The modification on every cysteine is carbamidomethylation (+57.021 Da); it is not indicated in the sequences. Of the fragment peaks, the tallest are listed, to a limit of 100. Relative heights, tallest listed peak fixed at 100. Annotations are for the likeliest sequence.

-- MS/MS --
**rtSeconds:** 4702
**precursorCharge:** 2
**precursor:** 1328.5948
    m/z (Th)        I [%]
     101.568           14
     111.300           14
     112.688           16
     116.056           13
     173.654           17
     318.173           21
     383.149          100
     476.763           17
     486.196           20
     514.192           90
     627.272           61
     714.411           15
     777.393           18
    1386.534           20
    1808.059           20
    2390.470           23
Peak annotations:
y3 +NGK 318.173
b3 +MNH 383.149
b4 +M 514.192
b5 +L 627.272
a4 486.196
Proposed sequence: MNHMLPDPGTWEEYFETFINGK, tentative, 60%
Neutral mass: 2655.175 Da

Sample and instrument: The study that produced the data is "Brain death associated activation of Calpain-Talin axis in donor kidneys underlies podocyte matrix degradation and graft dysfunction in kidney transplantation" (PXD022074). The origin of the sample is Homo sapiens. The sample: run type: fraction series; material: kidney cortex biopsy, pooled; fraction: gel slice 17. Protein cleavage by trypsin. The peptides were measured on Q Exactive HF.